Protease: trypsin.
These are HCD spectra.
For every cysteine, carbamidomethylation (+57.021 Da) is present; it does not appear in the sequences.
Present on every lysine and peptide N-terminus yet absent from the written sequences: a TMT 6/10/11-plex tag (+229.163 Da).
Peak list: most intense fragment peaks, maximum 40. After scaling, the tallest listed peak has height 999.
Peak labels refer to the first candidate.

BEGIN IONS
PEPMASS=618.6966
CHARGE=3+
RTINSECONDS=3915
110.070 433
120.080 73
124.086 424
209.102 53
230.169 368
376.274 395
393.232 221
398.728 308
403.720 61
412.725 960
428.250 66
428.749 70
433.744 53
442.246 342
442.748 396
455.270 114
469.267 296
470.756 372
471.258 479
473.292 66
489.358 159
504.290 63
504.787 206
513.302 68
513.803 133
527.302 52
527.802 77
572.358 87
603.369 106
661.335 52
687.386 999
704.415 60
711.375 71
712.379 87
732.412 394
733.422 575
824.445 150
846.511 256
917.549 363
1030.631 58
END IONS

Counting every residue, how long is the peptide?
Peptide length = 13 residues.

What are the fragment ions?
110.070 (Imm-H), 230.169 (intact tag), 376.274 (y1), 403.720 (b6-H2O²⁺), 412.725 (b6²⁺), 469.267 (b7²⁺), 473.292 (b3), 489.358 (y2), 504.787 (b8²⁺), 572.358 (b4), 687.386 (b5), 733.422 (y4), 824.445 (b6), 846.511 (y5), 917.549 (y6), 1030.631 (y7)

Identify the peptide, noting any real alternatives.
SVGVDHLALDEIK
ID confidence: very high, 99%

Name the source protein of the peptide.
Glyoxylate reductase/hydroxypyruvate reductase (Grhpr, Q91Z53, Mus musculus), residues 82 to 94.

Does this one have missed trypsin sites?
Missed cleavages: none.